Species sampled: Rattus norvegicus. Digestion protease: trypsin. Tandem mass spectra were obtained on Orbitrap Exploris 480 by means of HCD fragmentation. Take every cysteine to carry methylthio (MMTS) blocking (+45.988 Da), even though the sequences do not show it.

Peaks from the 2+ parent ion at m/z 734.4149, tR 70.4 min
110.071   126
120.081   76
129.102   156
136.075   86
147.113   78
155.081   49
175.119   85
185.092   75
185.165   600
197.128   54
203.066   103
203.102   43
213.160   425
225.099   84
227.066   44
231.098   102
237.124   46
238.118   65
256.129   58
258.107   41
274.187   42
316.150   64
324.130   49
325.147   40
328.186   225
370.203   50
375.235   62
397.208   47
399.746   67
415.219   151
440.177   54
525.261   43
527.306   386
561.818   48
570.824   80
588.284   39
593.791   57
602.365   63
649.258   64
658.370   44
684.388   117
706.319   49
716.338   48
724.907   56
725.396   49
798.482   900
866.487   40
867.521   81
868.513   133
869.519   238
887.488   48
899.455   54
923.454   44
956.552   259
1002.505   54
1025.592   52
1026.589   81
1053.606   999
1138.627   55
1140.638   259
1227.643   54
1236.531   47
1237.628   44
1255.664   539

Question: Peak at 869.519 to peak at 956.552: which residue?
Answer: Observed 87.033, residue mass 87.032, matched to serine (S).

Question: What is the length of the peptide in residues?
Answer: Residues: 14.

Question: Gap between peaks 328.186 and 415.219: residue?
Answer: The distance between the peaks is 87.033, which fits the residue mass of serine (S), 87.032.

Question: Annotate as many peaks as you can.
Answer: y1+ +R = 175.119; y2+ +V = 274.187; y3+ +T = 375.235; y5+ +NL = 602.365; y7+ +PV = 798.482; y7++ = 399.746; y8+ +A = 869.519; y9+ +S = 956.552; y10+ +P = 1053.606; y10++ = 527.306; y11+ +S = 1140.638; y11++ = 570.824; y12+ +D = 1255.664; b2+ +VL = 213.160; b3+ +D = 328.186; b4+ +S = 415.219; y11-H2O++ = 561.818; b4-H2O+ = 397.208; a2+ = 185.165; internal SP = 185.092; internal PV = 197.128; internal DS = 203.066; internal PSA-H2O = 238.118; internal PSA = 256.129; internal LDS = 316.150

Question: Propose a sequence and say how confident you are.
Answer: VLDSPSAPVNLTVR
Conf.: 0.99

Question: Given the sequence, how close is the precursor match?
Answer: The theoretical value, m/z 734.4119, yields a relative error of +4.1 ppm.

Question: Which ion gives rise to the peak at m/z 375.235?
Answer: The peak at m/z 375.235 is the ion y3+, which here means the last 3 residues (TVR), charge 1+.